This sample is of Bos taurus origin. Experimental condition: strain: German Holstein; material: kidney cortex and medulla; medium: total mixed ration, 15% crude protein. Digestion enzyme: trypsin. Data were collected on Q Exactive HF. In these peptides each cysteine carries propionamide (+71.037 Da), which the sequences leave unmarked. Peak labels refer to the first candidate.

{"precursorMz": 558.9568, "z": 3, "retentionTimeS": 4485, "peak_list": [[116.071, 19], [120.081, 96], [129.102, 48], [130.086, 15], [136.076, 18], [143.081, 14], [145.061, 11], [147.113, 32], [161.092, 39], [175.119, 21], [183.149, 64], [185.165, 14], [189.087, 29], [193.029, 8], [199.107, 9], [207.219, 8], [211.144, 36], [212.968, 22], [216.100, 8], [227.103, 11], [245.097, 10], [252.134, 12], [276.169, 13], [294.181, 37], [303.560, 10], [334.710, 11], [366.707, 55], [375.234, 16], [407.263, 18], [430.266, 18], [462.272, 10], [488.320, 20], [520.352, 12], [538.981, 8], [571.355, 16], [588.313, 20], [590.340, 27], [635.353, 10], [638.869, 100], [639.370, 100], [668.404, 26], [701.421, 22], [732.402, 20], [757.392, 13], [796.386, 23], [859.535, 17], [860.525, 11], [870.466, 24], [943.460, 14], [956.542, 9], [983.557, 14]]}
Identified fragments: {"y1": 175.119, "y2": 276.169, "y3": 375.234, "y4": 488.320, "y5": 635.353, "y6": 732.402, "y6²⁺": 366.707, "b6": 796.386, "b7": 943.460, "y5-CH4SO": 571.355, "y6-CH4SO": 668.404, "y6-CH4SO²⁺": 334.710, "Imm-F": 120.081, "Imm-Y": 136.076}
Ranking:
  KYFEIDFPM(+15.99)IVTR (confidence 99%)
PTMs: oxidation on M9; Error: -0.1 ppm; Bonds covered: 7 of 12; Protein match: Leucine carboxyl methyltransferase 1 (LCMT1, Q3T0H0); Location: 115-127; Neutral mass: 1673.849 Da; Order taken from the database: K1-D6